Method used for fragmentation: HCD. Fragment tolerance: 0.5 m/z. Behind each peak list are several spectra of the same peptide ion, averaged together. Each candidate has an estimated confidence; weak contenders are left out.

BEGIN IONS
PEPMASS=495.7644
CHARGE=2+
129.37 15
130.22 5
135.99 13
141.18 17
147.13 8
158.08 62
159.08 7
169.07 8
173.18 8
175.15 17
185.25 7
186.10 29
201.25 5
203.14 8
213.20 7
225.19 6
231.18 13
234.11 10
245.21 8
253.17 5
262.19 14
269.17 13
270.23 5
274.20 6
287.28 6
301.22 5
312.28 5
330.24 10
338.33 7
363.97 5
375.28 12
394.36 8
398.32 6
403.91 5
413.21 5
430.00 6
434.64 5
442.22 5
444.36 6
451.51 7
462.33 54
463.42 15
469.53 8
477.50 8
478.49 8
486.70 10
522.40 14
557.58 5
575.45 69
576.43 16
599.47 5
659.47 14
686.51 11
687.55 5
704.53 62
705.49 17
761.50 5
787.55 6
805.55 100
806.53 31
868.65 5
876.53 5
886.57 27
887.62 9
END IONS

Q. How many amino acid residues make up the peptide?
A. A total of 9 residues.

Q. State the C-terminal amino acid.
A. R, arginine.

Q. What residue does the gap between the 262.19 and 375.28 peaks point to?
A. A gap of 113.09 fits leucine or isoleucine (L/I), residue mass 113.08.

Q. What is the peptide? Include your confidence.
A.
- NATELSISR (99%)

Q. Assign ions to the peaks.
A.
y1 175.15
y2 262.19
y3 375.28
y4 462.33
y5 575.45
y6 704.53
y7 805.55
y8 876.53
b2 186.10
b3 287.28
y2-NH3 245.21
y4-H2O 444.36
y6-H2O 686.51
y7-H2O 787.55
b2-NH3 169.07
b3-H2O 269.17
b4-H2O 398.32
a2 158.08
parent-H2O++ 486.70
y4 13C 463.42
y5 13C 576.43
y6-H2O 13C 687.55
y6 13C 705.49
y7 13C 806.53

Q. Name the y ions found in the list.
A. y1, y2, y3, y4, y5, y6, y7 and y8.

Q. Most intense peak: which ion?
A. The identity of the m/z 805.55 peak is y7: the last 7 residues (TELSISR), charge 1+.